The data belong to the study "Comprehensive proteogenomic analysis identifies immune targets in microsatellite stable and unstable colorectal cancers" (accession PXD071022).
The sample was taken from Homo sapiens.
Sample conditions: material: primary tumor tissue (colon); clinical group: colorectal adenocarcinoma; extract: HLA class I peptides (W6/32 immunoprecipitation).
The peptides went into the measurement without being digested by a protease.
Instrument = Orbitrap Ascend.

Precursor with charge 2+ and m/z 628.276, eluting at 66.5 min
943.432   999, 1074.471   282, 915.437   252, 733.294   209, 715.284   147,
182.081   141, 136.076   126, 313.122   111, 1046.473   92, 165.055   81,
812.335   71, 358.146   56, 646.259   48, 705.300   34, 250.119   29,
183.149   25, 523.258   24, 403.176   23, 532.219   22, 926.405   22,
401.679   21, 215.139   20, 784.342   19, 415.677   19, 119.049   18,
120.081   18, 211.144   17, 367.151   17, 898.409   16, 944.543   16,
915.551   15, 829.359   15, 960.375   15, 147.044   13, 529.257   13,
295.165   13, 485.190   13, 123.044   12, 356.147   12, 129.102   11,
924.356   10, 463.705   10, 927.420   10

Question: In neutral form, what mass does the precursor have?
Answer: Subtract 1.00728 from the m/z and multiply the result by 2: 1254.537 Da.

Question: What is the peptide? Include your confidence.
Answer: RMDENSPLMY (prob. 99%)

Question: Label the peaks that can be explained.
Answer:
182.08  y1
313.12  y2
523.26  y4
403.18  b3
532.22  b4
646.26  b5
733.29  b6
367.15  b6 2+
415.68  b7 2+
943.43  b8
1074.47  b9
715.28  b6-H2O
358.15  b6-H2O 2+
812.34  b7-H2O
926.41  b8-NH3
463.71  b8-NH3 2+
705.30  a6
915.44  a8
1046.47  a9
183.15  internal-PL-CO
211.14  internal-PL
136.08  Imm-Y

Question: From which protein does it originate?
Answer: Inositol 1,4,5-trisphosphate-gated calcium channel ITPR1 (ITPR1, Q14643), residues 1374 to 1383.

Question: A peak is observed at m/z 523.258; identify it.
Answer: That's y4 at m/z 523.258, in other words the last 4 residues (PLMY), charge 1+.

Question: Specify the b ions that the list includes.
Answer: b3, b4, b5, b6, b7, b8 and b9.